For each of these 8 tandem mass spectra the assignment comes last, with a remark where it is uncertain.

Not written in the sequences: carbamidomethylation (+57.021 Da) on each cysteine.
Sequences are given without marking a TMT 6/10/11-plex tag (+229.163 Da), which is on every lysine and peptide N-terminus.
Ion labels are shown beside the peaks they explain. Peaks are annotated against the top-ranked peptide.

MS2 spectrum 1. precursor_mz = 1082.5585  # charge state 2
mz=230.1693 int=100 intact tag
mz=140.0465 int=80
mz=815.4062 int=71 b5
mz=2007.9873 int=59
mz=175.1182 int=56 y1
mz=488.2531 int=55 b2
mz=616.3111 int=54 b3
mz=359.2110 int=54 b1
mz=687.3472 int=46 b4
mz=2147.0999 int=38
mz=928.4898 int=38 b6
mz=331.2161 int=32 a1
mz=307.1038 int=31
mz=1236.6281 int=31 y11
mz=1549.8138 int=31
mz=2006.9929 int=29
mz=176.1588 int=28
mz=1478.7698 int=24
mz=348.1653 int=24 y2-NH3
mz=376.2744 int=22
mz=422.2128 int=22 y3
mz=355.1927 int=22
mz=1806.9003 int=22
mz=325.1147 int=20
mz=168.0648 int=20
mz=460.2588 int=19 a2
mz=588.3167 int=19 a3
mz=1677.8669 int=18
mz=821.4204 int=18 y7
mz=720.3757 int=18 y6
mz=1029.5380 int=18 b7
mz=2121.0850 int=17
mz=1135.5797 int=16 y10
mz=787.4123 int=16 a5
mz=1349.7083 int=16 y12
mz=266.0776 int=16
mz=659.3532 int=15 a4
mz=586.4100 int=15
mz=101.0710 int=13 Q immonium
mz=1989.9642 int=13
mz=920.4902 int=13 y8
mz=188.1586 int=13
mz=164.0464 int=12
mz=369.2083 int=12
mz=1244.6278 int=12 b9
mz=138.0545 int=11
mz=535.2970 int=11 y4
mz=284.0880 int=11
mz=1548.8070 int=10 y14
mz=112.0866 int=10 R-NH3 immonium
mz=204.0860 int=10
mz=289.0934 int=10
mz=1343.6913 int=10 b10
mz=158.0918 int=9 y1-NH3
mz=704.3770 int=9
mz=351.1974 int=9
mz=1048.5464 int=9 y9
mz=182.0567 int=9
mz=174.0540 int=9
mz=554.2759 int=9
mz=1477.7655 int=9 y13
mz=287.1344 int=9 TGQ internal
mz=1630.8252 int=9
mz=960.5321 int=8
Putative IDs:
1. EEQAQITSQVTGQIGW[+3.9949]R (very likely)
Calculated monoisotopic mass: 2163.1123 Da; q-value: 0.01; Order not fixed by the main ion series: G12-Q13, G15-W16

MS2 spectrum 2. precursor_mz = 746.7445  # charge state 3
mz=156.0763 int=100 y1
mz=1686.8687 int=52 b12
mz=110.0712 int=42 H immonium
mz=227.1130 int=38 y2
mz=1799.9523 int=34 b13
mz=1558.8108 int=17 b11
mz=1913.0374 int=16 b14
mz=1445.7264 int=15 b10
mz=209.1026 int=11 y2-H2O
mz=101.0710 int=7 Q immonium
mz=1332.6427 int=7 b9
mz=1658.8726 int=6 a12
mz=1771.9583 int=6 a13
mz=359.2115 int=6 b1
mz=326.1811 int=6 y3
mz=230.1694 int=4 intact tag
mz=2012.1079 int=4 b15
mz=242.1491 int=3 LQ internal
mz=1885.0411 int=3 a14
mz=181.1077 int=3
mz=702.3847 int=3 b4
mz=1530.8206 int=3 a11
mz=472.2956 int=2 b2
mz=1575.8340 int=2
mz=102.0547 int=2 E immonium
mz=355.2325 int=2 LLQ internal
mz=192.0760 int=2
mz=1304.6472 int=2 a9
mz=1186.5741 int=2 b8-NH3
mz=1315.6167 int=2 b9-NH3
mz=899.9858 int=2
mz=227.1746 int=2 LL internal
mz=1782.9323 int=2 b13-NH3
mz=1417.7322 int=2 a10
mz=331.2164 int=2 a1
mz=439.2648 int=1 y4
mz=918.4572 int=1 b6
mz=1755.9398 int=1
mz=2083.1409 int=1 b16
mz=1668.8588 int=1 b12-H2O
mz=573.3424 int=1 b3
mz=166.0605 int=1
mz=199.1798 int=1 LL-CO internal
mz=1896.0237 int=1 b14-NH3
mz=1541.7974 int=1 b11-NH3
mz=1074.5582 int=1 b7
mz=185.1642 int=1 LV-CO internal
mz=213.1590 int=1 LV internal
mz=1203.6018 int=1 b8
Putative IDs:
1. ELTESEREELLQLLVAH (near certain)
Calculated monoisotopic mass: 2237.2106 Da; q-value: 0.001; Order not fixed by the main ion series: S5-E6

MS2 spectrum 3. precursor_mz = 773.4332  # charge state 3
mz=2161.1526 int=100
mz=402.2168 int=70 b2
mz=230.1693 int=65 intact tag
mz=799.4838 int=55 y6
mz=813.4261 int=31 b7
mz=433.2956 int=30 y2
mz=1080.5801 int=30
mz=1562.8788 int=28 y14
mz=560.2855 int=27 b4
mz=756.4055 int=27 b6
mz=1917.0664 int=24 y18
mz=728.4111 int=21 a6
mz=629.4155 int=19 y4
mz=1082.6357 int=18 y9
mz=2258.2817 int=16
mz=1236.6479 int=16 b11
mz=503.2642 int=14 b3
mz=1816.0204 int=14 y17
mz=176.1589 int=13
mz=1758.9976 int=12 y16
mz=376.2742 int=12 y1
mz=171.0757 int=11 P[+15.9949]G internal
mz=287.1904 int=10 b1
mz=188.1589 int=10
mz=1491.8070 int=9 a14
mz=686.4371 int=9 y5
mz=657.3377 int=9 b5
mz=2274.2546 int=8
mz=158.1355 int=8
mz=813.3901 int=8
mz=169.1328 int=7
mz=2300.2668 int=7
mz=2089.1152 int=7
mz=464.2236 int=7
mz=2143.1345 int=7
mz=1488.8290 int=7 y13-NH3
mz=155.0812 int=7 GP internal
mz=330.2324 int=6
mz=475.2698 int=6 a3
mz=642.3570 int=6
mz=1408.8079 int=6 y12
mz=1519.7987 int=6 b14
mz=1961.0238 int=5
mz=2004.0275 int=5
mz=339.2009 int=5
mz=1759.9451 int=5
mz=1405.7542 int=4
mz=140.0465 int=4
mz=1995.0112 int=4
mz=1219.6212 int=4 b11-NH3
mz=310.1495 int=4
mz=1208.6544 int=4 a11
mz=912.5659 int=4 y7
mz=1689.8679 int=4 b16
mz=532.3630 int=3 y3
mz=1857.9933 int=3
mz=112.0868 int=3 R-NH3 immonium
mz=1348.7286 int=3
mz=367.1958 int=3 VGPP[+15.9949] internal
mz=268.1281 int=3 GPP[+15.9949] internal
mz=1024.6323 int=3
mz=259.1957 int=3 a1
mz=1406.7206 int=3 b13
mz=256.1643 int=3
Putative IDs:
1. GDTGPVGPP[+15.9949]GRP[+15.9949]GLP[+15.9949]GPVGK (likely)

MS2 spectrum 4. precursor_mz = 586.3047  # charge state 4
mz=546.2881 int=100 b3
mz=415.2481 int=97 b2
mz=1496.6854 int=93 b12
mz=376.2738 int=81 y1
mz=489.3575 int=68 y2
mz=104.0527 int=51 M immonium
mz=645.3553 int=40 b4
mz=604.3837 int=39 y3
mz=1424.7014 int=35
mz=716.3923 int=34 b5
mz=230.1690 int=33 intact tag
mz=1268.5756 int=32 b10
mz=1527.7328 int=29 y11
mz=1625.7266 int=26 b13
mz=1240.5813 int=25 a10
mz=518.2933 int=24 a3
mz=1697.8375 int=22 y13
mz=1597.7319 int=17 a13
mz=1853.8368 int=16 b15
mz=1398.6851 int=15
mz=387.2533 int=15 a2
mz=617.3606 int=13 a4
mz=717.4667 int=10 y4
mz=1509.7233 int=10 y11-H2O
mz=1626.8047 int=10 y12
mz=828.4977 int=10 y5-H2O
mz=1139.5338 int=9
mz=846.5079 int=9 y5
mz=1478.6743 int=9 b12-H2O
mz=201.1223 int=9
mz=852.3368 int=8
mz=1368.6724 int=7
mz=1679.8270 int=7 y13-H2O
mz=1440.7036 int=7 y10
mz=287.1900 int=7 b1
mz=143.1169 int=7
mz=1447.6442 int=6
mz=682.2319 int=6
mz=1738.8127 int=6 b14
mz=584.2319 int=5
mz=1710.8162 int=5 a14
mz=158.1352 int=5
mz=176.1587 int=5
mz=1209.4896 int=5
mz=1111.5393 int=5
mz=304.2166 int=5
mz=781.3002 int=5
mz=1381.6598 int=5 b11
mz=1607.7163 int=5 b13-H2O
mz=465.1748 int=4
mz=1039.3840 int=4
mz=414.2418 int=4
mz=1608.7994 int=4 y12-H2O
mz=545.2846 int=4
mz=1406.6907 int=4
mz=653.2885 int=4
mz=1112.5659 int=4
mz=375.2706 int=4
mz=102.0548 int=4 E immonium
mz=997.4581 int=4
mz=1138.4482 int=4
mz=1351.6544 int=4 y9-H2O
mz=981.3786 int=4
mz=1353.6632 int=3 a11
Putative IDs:
1. GQMVAVSAQELDELDLK with a calcium ion in place of two protons (+37.947 Da); the site is not settled (very likely)

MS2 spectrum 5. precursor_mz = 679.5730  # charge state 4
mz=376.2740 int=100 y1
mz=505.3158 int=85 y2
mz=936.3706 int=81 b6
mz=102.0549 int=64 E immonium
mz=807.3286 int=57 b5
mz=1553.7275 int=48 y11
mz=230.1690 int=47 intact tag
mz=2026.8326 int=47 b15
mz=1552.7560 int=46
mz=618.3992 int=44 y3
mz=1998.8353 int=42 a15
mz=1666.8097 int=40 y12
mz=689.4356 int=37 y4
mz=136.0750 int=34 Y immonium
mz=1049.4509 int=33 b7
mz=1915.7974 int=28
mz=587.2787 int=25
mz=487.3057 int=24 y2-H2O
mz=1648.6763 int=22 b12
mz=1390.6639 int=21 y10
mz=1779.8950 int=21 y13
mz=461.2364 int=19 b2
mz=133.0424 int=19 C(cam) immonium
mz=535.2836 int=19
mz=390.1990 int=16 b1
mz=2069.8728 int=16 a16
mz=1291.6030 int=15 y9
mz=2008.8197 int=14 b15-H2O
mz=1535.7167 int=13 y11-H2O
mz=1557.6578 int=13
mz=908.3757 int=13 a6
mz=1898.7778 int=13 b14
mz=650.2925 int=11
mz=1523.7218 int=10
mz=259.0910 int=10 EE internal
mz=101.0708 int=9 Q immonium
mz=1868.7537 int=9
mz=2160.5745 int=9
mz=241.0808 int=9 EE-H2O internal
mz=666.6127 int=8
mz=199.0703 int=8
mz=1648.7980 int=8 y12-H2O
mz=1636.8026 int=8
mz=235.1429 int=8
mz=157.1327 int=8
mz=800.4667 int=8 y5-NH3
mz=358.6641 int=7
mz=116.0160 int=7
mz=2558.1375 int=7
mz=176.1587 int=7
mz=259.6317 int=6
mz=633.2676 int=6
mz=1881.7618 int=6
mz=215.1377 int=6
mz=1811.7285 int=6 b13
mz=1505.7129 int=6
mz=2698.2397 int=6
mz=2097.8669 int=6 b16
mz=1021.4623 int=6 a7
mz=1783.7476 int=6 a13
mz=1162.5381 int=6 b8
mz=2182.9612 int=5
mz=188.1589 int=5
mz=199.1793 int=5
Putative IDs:
1. CAGCEELIYVGEYSQALEK + a calcium ion in place of two protons (+37.947 Da) (site open) (very likely)

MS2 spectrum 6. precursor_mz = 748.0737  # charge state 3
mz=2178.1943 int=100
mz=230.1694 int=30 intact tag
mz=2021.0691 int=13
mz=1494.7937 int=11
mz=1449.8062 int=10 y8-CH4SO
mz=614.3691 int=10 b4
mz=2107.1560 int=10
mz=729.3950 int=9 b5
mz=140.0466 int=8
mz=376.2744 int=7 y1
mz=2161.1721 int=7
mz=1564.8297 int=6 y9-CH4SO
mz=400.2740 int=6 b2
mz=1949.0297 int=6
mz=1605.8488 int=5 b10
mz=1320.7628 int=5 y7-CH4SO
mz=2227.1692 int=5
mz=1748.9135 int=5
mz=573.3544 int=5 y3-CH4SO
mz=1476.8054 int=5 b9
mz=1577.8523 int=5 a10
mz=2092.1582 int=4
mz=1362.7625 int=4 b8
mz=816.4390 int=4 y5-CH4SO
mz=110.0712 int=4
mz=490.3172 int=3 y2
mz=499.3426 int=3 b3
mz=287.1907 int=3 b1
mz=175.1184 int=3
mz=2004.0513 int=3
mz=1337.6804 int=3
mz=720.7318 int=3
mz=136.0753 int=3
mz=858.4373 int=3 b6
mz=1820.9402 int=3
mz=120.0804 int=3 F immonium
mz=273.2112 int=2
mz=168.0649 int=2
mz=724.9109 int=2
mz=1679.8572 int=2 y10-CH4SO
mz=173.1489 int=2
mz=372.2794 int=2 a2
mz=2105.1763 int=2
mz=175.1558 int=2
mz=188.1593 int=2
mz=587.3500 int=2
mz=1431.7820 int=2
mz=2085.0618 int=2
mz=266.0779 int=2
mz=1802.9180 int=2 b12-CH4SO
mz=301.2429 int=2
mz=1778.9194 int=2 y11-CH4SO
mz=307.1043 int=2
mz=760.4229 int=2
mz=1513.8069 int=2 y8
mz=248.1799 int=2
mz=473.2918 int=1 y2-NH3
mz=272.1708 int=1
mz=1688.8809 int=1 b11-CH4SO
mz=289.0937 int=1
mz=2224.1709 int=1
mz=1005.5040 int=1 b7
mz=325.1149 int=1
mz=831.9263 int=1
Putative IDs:
1. GLVDDEFKNEM[+15.9949]NK (near certain)
Calculated monoisotopic mass: 2241.1920 Da; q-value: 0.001; Order not fixed by the main ion series: none

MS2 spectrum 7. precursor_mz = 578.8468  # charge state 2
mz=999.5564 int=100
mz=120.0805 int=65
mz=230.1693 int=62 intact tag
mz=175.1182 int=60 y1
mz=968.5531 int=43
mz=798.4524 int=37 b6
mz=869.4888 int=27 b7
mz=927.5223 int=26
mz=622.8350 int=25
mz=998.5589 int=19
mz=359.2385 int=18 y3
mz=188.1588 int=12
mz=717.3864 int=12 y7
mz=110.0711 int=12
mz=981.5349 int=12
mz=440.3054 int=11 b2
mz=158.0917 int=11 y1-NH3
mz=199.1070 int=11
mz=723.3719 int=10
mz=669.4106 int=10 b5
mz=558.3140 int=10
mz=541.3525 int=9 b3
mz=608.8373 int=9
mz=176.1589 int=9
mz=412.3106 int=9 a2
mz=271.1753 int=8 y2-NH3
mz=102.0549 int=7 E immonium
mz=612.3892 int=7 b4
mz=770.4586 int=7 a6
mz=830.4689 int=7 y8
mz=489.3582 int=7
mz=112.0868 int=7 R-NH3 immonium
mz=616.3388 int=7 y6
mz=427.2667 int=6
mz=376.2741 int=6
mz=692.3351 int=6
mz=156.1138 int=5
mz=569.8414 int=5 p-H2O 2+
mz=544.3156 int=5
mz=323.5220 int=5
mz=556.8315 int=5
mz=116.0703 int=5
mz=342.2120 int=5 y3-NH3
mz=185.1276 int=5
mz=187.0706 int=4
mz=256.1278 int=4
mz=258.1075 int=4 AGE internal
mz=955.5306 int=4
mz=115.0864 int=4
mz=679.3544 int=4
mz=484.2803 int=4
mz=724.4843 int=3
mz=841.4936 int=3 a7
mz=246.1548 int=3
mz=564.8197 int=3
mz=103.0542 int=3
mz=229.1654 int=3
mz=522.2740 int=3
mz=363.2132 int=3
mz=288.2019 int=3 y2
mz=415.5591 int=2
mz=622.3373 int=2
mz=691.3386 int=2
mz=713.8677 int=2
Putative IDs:
1. PITAGEALR (near certain)
Calculated monoisotopic mass: 1155.6815 Da; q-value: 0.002; Order not fixed by the main ion series: none

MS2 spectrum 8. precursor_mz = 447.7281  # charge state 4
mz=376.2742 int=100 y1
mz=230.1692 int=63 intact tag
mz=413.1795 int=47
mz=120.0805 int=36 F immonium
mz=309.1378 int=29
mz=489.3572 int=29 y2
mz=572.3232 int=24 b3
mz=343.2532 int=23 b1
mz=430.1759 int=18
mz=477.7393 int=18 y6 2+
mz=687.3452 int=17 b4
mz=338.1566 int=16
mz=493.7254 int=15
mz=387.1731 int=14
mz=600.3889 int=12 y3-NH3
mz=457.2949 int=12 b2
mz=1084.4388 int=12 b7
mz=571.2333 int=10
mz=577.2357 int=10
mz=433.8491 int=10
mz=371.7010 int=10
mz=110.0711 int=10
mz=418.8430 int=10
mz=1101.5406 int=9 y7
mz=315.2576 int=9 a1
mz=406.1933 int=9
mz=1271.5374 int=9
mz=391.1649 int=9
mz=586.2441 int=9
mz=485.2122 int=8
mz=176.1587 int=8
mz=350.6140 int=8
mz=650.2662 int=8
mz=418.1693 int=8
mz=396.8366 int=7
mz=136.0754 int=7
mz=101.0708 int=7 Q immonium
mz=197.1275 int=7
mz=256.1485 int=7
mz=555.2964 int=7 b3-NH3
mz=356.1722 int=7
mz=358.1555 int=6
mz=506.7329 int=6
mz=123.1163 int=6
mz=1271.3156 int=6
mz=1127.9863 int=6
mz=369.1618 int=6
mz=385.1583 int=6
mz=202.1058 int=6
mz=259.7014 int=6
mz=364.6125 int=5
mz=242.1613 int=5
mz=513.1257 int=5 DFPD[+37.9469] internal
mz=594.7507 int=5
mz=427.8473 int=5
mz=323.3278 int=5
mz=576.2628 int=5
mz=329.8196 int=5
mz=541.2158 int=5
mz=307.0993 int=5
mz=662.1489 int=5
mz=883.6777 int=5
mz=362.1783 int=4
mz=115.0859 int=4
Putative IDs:
1. LNDDFPDSQLK with a calcium ion in place of two protons (+37.947 Da) (unlocalised) (very likely)

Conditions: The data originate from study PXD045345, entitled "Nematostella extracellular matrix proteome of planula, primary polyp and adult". The origin of the sample is Nematostella vectensis. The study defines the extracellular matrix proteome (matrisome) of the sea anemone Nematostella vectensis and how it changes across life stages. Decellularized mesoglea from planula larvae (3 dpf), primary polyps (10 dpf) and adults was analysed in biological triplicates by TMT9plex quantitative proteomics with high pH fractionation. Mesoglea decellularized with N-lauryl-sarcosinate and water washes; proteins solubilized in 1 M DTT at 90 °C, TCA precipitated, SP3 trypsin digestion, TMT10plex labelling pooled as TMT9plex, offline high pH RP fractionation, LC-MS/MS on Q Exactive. The sample was digested using trypsin. The data come from Q Exactive.